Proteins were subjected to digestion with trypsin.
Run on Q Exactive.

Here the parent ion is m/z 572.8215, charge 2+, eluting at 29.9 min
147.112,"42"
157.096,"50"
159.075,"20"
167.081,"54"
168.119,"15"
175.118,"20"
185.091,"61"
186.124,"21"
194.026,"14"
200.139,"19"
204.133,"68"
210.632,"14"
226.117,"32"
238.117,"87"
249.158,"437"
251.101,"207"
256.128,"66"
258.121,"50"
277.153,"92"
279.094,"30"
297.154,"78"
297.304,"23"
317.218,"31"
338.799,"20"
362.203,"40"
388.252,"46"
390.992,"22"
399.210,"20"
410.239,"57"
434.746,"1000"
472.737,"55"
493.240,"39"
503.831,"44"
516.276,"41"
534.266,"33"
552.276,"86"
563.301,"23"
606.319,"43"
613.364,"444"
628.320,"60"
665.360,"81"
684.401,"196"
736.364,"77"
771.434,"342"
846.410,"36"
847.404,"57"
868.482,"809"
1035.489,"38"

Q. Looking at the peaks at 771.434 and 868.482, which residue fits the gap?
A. The observed gap, 97.048, agrees with the residue mass of proline (P), 97.053.

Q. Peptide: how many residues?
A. 11 residues in total.

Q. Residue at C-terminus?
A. Lysine [K].

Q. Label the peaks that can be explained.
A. 147.11: y1 +K, 204.13: y2 +G, 317.22: y3 +I, 388.25: y4 +A, 613.36: y6 +PQ, 684.40: y7 +A, 771.43: y8 +S, 868.48: y9 +P, 434.75: y9^2+, 516.28: y10^2+ +Y, 277.15: b2 +IY, 186.12: y2-18, 249.16: a2, 157.10: int. PS-28, 159.08: int. SA, 167.08: int. PS-18, 185.09: int. PS, 226.12: int. PQ, 238.12: int. PSA-18, 256.13: int. PSA, 297.15: int. APQ, 410.24: int. PQAI, 552.28: int. PSAPQA

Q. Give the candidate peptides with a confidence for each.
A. IYPSAPQAIGK
Confidence: confident, 99%

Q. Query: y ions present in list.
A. y1, y2, y3, y4, y6, y7, y8, y9 and y10.

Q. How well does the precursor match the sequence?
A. The deviation from the calculated m/z of 572.8217 is -0.3 ppm.

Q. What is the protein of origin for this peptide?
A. Decapping 5-like protein (DCP5-L, Q9FH77), residues 314 to 324; it is shared, with other genes numbering 3.